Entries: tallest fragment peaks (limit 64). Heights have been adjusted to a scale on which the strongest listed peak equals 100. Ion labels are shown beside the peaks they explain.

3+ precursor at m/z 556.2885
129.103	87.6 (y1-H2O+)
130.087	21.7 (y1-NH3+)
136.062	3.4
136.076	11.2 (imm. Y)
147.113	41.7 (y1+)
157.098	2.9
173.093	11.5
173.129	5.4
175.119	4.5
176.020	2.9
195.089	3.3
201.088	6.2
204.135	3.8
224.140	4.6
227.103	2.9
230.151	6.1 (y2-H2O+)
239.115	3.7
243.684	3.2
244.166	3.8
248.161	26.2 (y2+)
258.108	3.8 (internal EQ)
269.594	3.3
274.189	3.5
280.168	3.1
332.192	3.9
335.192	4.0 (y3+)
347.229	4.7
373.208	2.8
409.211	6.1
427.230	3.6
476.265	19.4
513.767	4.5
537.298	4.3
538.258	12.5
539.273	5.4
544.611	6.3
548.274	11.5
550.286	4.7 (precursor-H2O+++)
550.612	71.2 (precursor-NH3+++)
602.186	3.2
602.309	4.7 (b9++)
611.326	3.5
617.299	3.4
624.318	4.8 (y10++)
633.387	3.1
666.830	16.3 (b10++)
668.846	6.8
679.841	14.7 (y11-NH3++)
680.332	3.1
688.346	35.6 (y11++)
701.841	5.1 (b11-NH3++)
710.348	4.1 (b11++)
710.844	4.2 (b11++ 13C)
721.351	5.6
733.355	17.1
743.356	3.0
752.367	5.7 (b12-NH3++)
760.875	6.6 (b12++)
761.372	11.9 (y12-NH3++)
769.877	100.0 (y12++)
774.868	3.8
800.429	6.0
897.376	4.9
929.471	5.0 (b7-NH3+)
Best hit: KYQQRLEQEESTK - 90%
Modified residues: none
Elemental formula: C70H115N21O26
Monoisotopic mass: 1665.8322 Da
Error: +6.9 ppm
Protein match: Golgin subfamily A member 4 (Golga4, Q91VW5)
Location: 2098-2110
Protein's organism: Mus musculus
Order not shown by the fragments: Q4-E9

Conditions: Organism of origin: Mus musculus. The sample: material: primary hepatocytes; genotype: liver-specific Cluh knockout. Protease used: trypsin. MS instrument: Q Exactive | fragmentation: HCD.